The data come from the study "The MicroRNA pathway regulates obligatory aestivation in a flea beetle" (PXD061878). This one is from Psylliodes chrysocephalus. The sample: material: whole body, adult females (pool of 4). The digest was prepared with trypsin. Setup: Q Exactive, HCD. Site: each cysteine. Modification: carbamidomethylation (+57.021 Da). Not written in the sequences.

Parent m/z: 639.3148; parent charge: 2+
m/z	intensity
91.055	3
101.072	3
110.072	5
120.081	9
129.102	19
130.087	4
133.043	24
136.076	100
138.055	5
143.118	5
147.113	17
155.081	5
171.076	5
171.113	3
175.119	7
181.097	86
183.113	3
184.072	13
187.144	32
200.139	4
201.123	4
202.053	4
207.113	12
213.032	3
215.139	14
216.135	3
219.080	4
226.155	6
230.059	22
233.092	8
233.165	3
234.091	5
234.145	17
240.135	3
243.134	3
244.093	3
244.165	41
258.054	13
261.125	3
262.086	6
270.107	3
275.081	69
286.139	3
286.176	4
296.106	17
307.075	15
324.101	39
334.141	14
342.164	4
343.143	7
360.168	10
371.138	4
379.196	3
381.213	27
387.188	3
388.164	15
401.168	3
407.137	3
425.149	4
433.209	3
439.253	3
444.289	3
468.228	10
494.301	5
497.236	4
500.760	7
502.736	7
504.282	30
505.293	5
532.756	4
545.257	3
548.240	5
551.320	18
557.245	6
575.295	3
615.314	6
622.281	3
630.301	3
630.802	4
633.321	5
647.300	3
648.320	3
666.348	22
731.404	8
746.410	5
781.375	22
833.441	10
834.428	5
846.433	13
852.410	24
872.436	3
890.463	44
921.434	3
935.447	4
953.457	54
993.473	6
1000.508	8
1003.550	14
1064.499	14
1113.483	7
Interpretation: CNIGSIEPYPK [confident, 99%]
Mods: only the fixed ones | Elemental formula: C56H88N14O18S | Precursor mass error: +2.2 ppm | Matched intensity: 37% | Bond coverage: 8 of 10 | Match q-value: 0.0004 | Protein: Glucose dehydrogenase (PSYICH_LOCUS8397, A0A9P0CXX8)
Ion assignments:
ion	m/z
y1-H2O	129.102
y1-NH3	130.087
a1	133.043
immonium Y	136.076
y1	147.113
y2-H2O	226.155
y2	244.165
b2-NH3	258.054
b2	275.081
a3	360.168
b3-NH3	371.138
int(GSIE)	387.188
b3	388.164
y4	504.282
y5-H2O	615.314
prec-NH3²⁺	630.802
y5	633.321
y6	746.410
y7	833.441
y8	890.463
y9	1003.550